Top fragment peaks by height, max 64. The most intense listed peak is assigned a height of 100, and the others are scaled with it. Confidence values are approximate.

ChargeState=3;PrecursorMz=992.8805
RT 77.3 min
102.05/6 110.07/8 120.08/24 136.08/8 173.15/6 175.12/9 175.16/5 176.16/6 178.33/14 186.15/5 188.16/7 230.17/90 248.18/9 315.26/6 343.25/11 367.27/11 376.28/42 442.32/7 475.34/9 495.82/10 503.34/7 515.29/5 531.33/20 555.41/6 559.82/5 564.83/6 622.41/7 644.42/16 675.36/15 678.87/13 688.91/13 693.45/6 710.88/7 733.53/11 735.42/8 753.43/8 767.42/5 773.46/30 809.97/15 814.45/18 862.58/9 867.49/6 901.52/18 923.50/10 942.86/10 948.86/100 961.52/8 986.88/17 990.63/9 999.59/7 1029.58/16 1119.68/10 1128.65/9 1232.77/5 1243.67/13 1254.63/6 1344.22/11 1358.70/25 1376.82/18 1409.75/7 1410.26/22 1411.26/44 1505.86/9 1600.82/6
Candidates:
1) (+229.16)-TK(+72.02)LEQQVDDLEGSLEQEK(+229.16)K(+229.16)	75%
Neutral mass: 2975.620 Da
Ions assigned: 376.28 [y(1)], 733.53 [y(2)], 367.27 [y(2)²⁺], 862.58 [y(3)], 990.63 [y(4)], 495.82 [y(4)²⁺], 1119.68 [y(5)], 1232.77 [y(6)], 1376.82 [y(8)], 688.91 [y(8)²⁺], 1505.86 [y(9)], 753.43 [y(9)²⁺], 809.97 [y(10)²⁺], 867.49 [y(11)²⁺], 531.33 [b(2)], 644.42 [b(3)], 773.46 [b(4)], 901.52 [b(5)], 1029.58 [b(6)], 515.29 [b(6)²⁺], 1128.65 [b(7)], 564.83 [b(7)²⁺], 1243.67 [b(8)], 1358.70 [b(9)], 1600.82 [b(11)], 503.34 [a(2)], 986.88 [precursor-H2O³⁺], 102.05 [imm(E)], 230.17 [tag ion]

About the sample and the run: Derived from Mus musculus. Conditions of this sample: strain: C57BL/6J; material: quadriceps muscle; extract: TiO2 phosphopeptide enrichment (acetyl-lysine flow-through); sex: female; mixed groups: young, aged, aged + Corylin, pooled reference. Proteins were subjected to digestion with trypsin. Data were collected on Orbitrap Fusion Lumos.